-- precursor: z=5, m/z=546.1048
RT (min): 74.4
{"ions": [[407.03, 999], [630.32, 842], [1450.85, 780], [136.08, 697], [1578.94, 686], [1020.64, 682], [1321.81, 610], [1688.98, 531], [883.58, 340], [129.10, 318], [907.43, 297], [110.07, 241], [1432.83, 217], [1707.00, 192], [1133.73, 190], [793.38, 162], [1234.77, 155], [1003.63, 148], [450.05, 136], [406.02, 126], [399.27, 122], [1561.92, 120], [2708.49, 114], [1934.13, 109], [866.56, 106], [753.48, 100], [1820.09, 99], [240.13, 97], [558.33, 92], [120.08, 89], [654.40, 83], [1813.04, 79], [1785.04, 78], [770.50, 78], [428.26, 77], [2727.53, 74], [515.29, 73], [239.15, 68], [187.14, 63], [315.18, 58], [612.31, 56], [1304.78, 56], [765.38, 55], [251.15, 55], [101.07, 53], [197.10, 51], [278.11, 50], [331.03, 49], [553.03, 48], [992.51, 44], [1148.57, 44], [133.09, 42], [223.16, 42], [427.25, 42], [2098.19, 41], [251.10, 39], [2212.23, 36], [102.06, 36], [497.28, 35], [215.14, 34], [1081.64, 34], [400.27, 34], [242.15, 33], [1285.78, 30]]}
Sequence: GRTLSDYNIQKESTLHLVLRLRGG (0.98)
Monoisotopic mass: 2725.4987 Da; Precursor error: -4.1 ppm; Backbone bonds with an ion: 15 of 23; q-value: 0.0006; Order not fixed by the main ion series: G1-T3, V18-G24
Identified fragments: 770.50 y7; 883.58 y8; 1020.64 y9; 1133.73 y10; 1234.77 y11; 1321.81 y12; 1450.85 y13; 1578.94 y14; 1707.00 y15; 1820.09 y16; 1934.13 y17; 2212.23 y19; 315.18 b3; 428.26 b4; 515.29 b5; 630.32 b6; 793.38 b7; 907.43 b8; 1148.57 b10; 654.40 y6-NH3; 753.48 y7-NH3; 866.56 y8-NH3; 1304.78 y12-NH3; 1432.83 y13-H2O; 1561.92 y14-NH3; 1688.98 y15-H2O; 197.10 b2-NH3; 497.28 b5-H2O; 612.31 b6-H2O; 400.27 a4; 765.38 a7; 187.14 internal-TL-CO; 215.14 internal-TL; 223.16 internal-LH-CO; 242.15 internal-IQ; 251.15 internal-LH; 278.11 internal-YN; 101.07 imm(Q); 102.06 imm(E); 110.07 imm(H); 136.08 imm(Y)

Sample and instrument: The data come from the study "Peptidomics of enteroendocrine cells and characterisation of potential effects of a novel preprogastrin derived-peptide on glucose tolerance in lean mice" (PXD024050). The sample derives from Mus musculus. Digestion protocol: none (no protease). Source instrument: Q Exactive.